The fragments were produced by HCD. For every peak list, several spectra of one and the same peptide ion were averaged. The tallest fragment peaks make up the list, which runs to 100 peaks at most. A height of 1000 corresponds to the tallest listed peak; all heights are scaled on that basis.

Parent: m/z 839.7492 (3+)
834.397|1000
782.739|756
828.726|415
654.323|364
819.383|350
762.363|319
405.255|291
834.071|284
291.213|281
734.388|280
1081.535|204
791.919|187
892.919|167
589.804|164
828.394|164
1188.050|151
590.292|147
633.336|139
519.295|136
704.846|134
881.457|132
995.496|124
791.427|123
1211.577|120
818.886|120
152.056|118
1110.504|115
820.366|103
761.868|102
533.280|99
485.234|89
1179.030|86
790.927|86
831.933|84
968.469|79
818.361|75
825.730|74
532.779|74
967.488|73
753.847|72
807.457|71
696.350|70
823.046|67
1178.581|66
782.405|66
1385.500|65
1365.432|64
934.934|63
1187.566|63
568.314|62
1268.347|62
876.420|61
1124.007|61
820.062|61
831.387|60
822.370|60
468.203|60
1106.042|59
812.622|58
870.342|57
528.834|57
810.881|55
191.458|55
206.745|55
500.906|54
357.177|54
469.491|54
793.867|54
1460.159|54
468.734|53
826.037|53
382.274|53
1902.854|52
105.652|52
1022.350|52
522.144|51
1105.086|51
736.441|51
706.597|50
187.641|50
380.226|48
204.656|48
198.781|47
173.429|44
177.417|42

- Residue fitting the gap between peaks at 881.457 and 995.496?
  For a gap of 114.039, the match is asparagine (N), with residue mass 114.043.

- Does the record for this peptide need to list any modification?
  Yes, the peptide is modified: an iTRAQ 4-plex tag on the N-terminus, an iTRAQ 4-plex tag on K3 and an iTRAQ 4-plex tag on K17.

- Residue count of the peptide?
  17 residues.

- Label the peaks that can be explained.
  y(1)+ 291.213, y(2)+ 405.255, y(3)+ 519.295, y(4)+ 633.336, y(5)+ 734.388, y(6)+ 881.457, y(7)+ 995.496, b(4)+ 807.457, b(6)++ 532.779, b(7)+ 1178.581, b(7)++ 589.804, b(8)++ 654.323, b(9)++ 704.846, b(10)++ 761.868, b(11)++ 818.886, p-NH3+++ 834.071

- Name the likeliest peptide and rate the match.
  (itraq4)-FNK(itraq4)EEQNETNNFTNNNK(itraq4)
Probability correct: 0.99

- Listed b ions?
  b4, b6, b7, b8, b9, b10 and b11.

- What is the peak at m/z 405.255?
  m/z 405.255 is labelled y(2)+, which refers to the last 2 residues (NK), charge 1+.

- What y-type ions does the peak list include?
  y1, y2, y3, y4, y5, y6 and y7.